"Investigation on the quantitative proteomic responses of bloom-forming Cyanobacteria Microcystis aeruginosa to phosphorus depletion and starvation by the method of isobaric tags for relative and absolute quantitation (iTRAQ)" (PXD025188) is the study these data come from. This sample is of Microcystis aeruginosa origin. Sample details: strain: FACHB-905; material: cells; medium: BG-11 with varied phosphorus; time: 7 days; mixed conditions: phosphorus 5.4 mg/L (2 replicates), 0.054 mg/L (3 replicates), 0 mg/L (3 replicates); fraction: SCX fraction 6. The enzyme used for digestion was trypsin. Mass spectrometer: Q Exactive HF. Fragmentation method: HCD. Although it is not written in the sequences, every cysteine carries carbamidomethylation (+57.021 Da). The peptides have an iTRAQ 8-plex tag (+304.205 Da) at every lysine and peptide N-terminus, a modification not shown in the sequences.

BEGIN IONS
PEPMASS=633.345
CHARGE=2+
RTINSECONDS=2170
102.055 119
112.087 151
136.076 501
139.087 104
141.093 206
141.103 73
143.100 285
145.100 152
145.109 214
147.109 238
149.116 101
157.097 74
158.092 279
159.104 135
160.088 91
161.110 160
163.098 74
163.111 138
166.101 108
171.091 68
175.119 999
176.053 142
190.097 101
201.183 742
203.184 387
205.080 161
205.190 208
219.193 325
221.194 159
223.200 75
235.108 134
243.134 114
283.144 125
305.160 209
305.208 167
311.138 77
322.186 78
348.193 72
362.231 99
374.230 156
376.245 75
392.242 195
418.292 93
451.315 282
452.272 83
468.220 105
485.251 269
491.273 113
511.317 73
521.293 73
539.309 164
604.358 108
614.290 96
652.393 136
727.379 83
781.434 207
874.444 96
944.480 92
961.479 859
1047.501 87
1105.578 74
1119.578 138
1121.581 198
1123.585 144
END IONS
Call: SFIEYFR - 99%
Intensity explained: 33%; Bonds covered: 6 of 6; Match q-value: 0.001; Measured neutral mass: 1264.675 Da; Residues the ladder does not order: none
Marked peaks:
102.06	Imm-E
112.09	Imm-R-NH3
136.08	Imm-Y
158.09	y1-NH3
175.12	y1
305.16	y2-NH3
322.19	y2
392.24	b1
468.22	y3-NH3
485.25	y3
511.32	a2
521.29	b2-H2O
539.31	b2
614.29	y4
652.39	b3
727.38	y5
781.43	b4
874.44	y6